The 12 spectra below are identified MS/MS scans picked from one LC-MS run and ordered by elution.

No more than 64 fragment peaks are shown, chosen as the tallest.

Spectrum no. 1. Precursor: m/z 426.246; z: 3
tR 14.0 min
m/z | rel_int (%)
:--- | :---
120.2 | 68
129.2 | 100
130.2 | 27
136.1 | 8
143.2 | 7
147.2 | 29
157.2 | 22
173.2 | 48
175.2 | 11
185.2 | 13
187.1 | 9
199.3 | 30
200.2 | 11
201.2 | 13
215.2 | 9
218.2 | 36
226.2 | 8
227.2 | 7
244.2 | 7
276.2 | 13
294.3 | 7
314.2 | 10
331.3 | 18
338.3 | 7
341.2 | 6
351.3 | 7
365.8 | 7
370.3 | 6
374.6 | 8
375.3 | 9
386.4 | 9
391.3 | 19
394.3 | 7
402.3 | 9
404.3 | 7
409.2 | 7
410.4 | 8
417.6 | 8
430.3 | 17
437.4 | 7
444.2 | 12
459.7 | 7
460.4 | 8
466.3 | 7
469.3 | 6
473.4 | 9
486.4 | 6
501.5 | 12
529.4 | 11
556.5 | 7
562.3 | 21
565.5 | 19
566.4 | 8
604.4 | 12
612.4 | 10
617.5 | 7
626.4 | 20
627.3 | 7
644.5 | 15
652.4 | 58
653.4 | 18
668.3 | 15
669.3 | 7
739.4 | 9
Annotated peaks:
y1 +K: 147.2
y2 +A: 218.2
y3 +I: 331.3
y4 +V: 430.3
y5 +V: 529.4
y6 +D: 644.5
y8++ +NK: 444.2
y9++ +D: 501.5
y10++ +K: 565.5
b2 +FK: 276.2
b3 +D: 391.3
y1-H2O: 129.2
y2-NH3: 201.2
b6-H2O++: 365.8
Imm-F: 120.2
Peptide: FKDNKDVVIAK, probability 99%
Measured neutral mass: 1275.716 Da

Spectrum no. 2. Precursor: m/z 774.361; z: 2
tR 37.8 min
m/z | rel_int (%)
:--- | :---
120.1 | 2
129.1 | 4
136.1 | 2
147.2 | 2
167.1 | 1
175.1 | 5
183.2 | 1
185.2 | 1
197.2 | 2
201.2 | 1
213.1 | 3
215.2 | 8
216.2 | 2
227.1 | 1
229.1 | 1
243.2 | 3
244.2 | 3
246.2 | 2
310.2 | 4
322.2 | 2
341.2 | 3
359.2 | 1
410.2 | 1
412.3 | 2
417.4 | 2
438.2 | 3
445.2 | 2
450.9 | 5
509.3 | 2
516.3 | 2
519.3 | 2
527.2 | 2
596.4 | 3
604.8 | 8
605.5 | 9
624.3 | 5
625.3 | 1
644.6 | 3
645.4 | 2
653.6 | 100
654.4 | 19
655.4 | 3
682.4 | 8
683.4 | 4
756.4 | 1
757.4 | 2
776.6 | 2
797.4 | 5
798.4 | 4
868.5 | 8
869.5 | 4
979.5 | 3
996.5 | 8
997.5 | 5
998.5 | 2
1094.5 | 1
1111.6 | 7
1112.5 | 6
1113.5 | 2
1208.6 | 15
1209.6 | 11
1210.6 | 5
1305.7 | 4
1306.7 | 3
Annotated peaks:
y1 +R: 175.1
y2 +A: 246.2
y4 +C(cam)I: 519.3
y5 +Y: 682.4
y6 +D: 797.4
y7 +A: 868.5
y8 +Q: 996.5
y9 +D: 1111.6
y10 +P: 1208.6
y10++: 604.8
y11 +P: 1305.7
y11++: 653.6
b2 +EL: 243.2
y3-H2O: 341.2
y8-NH3: 979.5
b3-H2O: 322.2
a2: 215.2
Imm-Y: 136.1
y5 13C: 683.4
y7 13C: 869.5
y8 13C: 997.5
y9 13C: 1112.5
y10 13C: 1209.6
y11 13C: 1306.7
Peptide: ELPPDQADYC(cam)IAR, probability 99%
Measured neutral mass: 1546.707 Da

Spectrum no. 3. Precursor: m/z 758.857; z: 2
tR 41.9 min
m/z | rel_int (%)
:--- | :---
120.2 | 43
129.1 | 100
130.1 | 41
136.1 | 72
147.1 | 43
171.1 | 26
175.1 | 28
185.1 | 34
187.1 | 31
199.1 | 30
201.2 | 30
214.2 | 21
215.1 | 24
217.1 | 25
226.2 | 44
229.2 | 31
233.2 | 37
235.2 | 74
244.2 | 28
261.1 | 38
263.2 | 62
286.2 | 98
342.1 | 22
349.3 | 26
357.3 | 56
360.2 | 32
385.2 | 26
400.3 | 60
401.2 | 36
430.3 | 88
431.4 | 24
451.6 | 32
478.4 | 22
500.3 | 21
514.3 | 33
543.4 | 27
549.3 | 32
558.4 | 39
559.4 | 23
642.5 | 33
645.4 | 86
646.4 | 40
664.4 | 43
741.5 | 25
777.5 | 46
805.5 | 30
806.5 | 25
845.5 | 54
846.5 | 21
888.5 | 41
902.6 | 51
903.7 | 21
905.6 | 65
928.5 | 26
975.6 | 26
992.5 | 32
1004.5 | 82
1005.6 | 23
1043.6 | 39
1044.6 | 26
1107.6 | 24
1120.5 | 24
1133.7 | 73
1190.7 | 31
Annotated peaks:
y1 +R: 175.1
y4 +PAG: 400.3
y6 +GT: 558.4
y7 +S: 645.4
y9 +SL: 845.5
y10 +M(ox): 992.5
y11 +D: 1107.6
b2 +VY: 263.2
y2-H2O: 214.2
y2-NH3: 215.1
y10-NH3: 975.6
a2: 235.2
y8-NH3 or b6-H2O: 741.5
Imm-F: 120.2
Imm-Y: 136.1
y7 13C: 646.4
y9 13C: 846.5
Peptide: VYFDM(ox)SLSGTPAGR, probability 99%
Measured neutral mass: 1515.699 Da

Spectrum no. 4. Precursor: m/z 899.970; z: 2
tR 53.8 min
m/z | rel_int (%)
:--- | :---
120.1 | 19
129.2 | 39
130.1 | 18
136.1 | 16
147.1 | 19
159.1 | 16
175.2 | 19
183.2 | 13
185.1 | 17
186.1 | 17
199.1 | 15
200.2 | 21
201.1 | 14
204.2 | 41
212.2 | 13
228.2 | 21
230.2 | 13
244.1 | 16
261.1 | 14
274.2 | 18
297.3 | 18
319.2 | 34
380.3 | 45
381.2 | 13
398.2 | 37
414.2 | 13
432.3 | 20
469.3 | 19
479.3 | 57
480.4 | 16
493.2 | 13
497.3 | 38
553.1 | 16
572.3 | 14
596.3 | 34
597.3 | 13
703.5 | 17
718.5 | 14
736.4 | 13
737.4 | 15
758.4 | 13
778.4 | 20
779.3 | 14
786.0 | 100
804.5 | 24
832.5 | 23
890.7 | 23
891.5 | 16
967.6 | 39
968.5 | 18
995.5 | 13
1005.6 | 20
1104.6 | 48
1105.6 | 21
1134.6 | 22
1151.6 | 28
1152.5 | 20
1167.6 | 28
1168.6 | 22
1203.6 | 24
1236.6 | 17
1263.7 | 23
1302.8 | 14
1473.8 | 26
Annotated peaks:
y1 +K: 147.1
y2 +G: 204.2
y3 +D: 319.2
y4 +I: 432.3
y7 +GTL: 703.5
y8 +T: 804.5
y9 +Y: 967.6
y10 +H: 1104.6
y10++: 553.1
y11 +V: 1203.6
y12 +V: 1302.8
b3 +(pyro)-QGQ: 297.3
b4 +T: 398.2
b5 +V: 497.3
b6 +V: 596.3
b8 +VH: 832.5
b9 +Y: 995.5
y1-H2O: 129.2
y2-H2O: 186.1
y4-H2O: 414.2
b4-H2O: 380.3
b5-H2O: 479.3
b12-H2O: 1236.6
a5: 469.3
Imm-Y: 136.1
b5-H2O 13C: 480.4
b6 13C: 597.3
y9 13C: 968.5
y10 13C: 1105.6
Peptide: (pyro)-QGQTVVVHYTGTLIDGK, probability 99%
Measured neutral mass: 1797.925 Da

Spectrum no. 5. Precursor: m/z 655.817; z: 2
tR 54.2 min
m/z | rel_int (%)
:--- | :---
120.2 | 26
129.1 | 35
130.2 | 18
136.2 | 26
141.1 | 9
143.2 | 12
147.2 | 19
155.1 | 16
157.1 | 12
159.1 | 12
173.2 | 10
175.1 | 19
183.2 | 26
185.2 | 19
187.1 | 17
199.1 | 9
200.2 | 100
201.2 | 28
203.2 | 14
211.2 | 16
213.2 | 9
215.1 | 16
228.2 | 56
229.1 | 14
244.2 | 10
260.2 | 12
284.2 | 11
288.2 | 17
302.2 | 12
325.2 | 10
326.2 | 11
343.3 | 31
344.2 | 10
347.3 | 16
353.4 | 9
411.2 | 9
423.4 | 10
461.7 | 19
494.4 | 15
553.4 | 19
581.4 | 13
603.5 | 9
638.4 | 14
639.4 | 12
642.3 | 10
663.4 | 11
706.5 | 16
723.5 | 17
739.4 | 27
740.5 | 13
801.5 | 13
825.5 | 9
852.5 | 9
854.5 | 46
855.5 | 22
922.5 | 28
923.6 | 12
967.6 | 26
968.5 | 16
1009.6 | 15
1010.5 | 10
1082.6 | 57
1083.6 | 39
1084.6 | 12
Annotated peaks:
y1 +K: 147.2
y2 +I: 260.2
y3 +Y: 423.4
y6 +WTD: 825.5
y7 +P: 922.5
y7++: 461.7
y8 +S: 1009.6
b2 +SD: 203.2
b3 +V: 302.2
y1-H2O: 129.1
b2-H2O: 185.2
b3-H2O: 284.2
a2: 175.1
Imm-Y: 136.2
Imm-W: 159.1
y7 13C: 923.6
y8 13C: 1010.5
Peptide: SDVSPWTDYIK, probability 99%
Measured neutral mass: 1309.619 Da

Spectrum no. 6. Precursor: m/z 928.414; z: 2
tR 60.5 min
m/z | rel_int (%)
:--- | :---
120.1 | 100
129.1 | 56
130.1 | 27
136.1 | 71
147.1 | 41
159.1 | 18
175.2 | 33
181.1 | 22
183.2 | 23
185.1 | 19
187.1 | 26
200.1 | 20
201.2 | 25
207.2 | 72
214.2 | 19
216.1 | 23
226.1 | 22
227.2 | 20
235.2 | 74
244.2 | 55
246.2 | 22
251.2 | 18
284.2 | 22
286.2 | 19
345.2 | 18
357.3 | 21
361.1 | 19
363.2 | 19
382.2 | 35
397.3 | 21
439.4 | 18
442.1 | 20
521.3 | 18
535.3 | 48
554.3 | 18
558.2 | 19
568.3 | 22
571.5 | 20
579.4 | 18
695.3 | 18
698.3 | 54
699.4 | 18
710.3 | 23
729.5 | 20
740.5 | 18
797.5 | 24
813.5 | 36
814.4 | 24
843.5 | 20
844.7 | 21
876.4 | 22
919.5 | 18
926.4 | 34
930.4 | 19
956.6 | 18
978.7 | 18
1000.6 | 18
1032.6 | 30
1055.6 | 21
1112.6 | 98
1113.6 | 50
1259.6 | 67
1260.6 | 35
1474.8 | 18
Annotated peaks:
y1 +K: 147.1
y2 +V: 246.2
y4 +C(cam)E: 535.3
y5 +Y: 698.3
y6 +D: 813.5
y7 +L: 926.4
y8 +E: 1055.6
y9 +G: 1112.6
y10 +F: 1259.6
y12 +SQ: 1474.8
b2 +AY: 235.2
b3 +F: 382.2
b8: 930.4
y1-H2O: 129.1
y3-H2O: 357.3
b5-H2O: 579.4
a2: 207.2
p-H2O++: 919.5
Imm-F: 120.1
Imm-Y: 136.1
y5 13C: 699.4
y6 13C: 814.4
y9 13C: 1113.6
y10 13C: 1260.6
Peptide: AYFSQFGELDYC(cam)EVK, probability 99%
Measured neutral mass: 1854.813 Da

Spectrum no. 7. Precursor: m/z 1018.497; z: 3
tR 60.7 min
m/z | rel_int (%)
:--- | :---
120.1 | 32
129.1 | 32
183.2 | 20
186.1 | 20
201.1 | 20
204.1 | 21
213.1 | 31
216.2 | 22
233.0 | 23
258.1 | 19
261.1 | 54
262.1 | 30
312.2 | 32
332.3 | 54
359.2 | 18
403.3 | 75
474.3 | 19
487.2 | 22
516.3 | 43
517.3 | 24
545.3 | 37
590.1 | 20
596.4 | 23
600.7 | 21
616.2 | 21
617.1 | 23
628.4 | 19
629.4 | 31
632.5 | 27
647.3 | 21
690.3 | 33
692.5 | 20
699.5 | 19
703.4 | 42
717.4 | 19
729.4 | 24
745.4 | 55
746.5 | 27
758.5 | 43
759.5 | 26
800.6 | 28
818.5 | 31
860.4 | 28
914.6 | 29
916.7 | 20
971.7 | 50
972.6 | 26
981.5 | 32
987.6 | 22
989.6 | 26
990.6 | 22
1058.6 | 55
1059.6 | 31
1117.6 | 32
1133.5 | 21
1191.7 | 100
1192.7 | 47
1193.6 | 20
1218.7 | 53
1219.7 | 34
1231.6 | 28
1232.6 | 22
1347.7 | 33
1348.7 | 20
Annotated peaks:
y2 +GK: 204.1
y3 +G: 261.1
y4 +A: 332.3
y5 +A: 403.3
y6 +L: 516.3
y7 +L: 629.4
y8 +E: 758.5
y10 +GV: 914.6
y11 +G: 971.7
y12 +S: 1058.6
y13 +C(cam): 1218.7
y14 +E: 1347.7
b2 +KS: 216.2
b5 +TEV: 545.3
b7 +TV: 745.4
b8 +D: 860.4
b10 +EQ: 1117.6
b11 +N: 1231.6
b11++: 616.2
y1-H2O: 129.1
y2-H2O: 186.1
y15-H2O++: 729.4
b6-H2O: 628.4
a7: 717.4
b9 or b17-H2O++: 989.6
Imm-F: 120.1
y8 13C: 759.5
y11 13C: 972.6
y12 13C: 1059.6
y13 13C: 1219.7
b11 13C: 1232.6
y14 13C: 1348.7
Peptide: KSTEVTVDEQNFLSQEC(cam)SGGVELLAAGGK, probability 99%
Measured neutral mass: 3052.469 Da

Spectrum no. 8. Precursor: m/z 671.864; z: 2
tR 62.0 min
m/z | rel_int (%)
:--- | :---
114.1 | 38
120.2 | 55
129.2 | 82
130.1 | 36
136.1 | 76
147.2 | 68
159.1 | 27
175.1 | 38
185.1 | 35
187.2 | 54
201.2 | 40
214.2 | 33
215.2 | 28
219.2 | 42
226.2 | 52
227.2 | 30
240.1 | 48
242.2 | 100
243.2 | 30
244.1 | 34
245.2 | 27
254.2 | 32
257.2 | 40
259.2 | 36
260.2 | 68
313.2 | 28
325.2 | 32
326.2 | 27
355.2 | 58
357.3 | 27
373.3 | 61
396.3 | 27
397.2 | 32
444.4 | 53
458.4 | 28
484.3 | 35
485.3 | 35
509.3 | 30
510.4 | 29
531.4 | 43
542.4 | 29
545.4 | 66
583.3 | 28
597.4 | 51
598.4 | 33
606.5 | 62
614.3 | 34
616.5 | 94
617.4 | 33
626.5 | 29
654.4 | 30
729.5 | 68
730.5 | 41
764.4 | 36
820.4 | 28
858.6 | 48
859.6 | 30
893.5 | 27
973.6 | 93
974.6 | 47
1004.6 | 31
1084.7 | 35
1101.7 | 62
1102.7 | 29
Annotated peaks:
y1 +K: 147.2
y2 +L: 260.2
y3 +I: 373.3
y4 +A: 444.4
y5 +T: 545.4
y6 +A: 616.5
y7 +L: 729.5
y8 +E: 858.6
y9 +D: 973.6
y10 +Q: 1101.7
b1 +(ac)-A: 114.1
b2 +Q: 242.2
b4 +QD: 485.3
b5 +E: 614.3
y1-H2O: 129.2
y10-H2O++: 542.4
a2: 214.2
y6 13C: 617.4
y7 13C: 730.5
y8 13C: 859.6
y9 13C: 974.6
y10 13C: 1102.7
Peptide: (ac)-AQQDELATAILK, probability 99%
Measured neutral mass: 1341.713 Da

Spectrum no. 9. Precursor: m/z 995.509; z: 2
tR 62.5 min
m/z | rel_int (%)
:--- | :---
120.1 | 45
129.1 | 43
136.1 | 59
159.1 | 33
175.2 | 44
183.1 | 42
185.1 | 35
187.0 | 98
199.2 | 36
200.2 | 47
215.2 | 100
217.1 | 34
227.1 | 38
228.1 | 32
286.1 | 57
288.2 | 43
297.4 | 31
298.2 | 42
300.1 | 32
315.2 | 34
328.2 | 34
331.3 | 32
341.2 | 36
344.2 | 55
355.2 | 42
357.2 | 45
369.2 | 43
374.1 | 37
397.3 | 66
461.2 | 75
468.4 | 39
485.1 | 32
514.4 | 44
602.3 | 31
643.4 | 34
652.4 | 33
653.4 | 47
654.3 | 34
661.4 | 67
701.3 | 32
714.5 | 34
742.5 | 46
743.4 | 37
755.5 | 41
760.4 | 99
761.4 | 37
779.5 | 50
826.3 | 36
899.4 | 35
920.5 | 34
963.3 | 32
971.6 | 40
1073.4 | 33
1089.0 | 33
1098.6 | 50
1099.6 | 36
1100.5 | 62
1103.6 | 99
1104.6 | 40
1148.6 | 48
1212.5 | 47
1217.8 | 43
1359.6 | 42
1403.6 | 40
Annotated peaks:
y4: 461.2
y6 +AE: 661.4
y7 +V: 760.4
y10 +PFV: 1103.6
y11 +N: 1217.8
y13 +GE: 1403.6
b2 +DV: 215.2
b3 +I: 328.2
y1-H2O: 129.1
b4-H2O: 397.3
a2: 187.0
a3: 300.1
Imm-F: 120.1
y7 13C: 761.4
y10 13C: 1104.6
Peptide: DVISATGENPFVVAEVQSK, probability 90%
Measured neutral mass: 1989.003 Da

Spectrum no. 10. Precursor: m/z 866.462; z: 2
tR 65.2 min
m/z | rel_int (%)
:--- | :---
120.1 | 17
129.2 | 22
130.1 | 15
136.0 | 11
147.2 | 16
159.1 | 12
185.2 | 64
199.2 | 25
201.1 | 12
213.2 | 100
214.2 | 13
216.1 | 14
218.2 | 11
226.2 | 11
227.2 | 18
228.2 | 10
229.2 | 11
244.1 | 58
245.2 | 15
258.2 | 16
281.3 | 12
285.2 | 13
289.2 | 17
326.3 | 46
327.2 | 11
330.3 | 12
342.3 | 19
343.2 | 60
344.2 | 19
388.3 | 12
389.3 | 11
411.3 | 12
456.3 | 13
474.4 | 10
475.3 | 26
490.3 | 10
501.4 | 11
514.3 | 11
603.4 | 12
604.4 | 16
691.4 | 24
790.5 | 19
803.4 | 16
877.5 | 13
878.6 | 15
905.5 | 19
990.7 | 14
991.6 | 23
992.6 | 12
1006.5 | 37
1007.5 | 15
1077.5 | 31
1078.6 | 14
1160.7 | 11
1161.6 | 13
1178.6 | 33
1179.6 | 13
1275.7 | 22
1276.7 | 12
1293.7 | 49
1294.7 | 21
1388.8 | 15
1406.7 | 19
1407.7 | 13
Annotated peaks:
y1 +K: 147.2
y2 +A: 218.2
y3 +A: 289.2
y4 +W: 475.3
y5 +E: 604.4
y6 +S: 691.4
y7 +V: 790.5
y8 +D: 905.5
y9 +T: 1006.5
y10 +A: 1077.5
y11 +T: 1178.6
y12 +D: 1293.7
y13 +L: 1406.7
b2 +LV: 213.2
b3 +I: 326.3
y1-H2O: 129.2
y2-NH3: 201.1
a2: 185.2
a4: 411.3
Imm-W: 159.1
y9 13C: 1007.5
y10 13C: 1078.6
y11 13C: 1179.6
y12 13C: 1294.7
y13 13C: 1407.7
Peptide: LVILDTATDVSEWAAK, probability 99%
Measured neutral mass: 1730.909 Da

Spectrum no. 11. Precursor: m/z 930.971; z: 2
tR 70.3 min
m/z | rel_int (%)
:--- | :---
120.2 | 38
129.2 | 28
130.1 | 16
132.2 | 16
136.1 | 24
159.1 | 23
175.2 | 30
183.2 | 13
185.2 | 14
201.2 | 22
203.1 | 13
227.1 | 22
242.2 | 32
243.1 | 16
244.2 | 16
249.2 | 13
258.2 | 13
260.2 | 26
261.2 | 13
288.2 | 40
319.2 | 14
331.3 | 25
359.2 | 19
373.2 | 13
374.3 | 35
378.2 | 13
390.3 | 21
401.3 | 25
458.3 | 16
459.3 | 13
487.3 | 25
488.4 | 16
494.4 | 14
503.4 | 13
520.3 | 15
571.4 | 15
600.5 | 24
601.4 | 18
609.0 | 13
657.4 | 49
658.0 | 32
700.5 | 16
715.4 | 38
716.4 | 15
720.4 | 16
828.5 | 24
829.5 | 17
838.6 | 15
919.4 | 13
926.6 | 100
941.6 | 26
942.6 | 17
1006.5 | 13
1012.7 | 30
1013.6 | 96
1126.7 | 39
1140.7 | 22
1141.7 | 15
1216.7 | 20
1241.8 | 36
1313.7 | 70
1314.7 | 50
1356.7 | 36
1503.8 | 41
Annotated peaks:
y9: 1006.5
y11 +PL: 1216.7
y11++: 609.0
y12 +P: 1313.7
y12++: 657.4
b3 +TGE: 288.2
b4 +L: 401.3
b9: 926.6
b11 +DV: 1140.7
b12 +T: 1241.8
y1-H2O: 129.2
y2-H2O: 258.2
a3: 260.2
a4: 373.2
a5: 520.3
Imm-F: 120.2
b11 13C: 1141.7
y12 13C: 1314.7
Peptide: TGELFPPLADVTASWEK, probability 99%
Measured neutral mass: 1859.927 Da

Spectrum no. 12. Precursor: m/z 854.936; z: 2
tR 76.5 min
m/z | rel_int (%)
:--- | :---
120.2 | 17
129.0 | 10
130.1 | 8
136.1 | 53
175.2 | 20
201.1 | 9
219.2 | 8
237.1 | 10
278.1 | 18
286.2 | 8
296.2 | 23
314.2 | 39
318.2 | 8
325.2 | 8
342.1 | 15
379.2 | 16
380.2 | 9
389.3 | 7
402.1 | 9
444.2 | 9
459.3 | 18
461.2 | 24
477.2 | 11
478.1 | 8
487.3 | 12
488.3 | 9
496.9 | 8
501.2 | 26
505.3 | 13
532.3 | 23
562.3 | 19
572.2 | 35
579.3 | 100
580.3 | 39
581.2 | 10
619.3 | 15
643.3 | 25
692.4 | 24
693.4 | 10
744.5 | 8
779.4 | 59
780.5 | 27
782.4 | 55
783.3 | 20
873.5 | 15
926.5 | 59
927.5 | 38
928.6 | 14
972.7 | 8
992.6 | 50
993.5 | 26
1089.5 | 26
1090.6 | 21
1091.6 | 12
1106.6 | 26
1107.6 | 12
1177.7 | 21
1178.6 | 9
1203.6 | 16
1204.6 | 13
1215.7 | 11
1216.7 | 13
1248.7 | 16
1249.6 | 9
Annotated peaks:
y1 +R: 175.2
y4 +VGQ: 459.3
y9: 992.6
y9++: 496.9
y10 +N: 1106.6
y11 +A: 1177.7
y12 +A: 1248.7
b2 +(ac)-AS: 201.1
b3 +L: 314.2
b4 +F: 461.2
b5 +A: 532.3
y10-NH3: 1089.5
b3-H2O: 296.2
a3 or y2-NH3: 286.2
Imm-F: 120.2
y9 13C: 993.5
y10-NH3 13C: 1090.6
y10 13C: 1107.6
y11 13C: 1178.6
y12 13C: 1249.6
Peptide: (ac)-ASLFAANPFTTSVGQR, probability 99%
Measured neutral mass: 1707.857 Da

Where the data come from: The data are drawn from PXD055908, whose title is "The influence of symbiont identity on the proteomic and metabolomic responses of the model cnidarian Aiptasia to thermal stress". Material from Exaiptasia diaphana was analysed. The sample: material: host tissue fraction (symbionts removed). Protein cleavage by trypsin. Mass spectrometer: Orbitrap Fusion Lumos. Fragmentation method: HCD. Fragment m/z values are accurate only to about 0.5.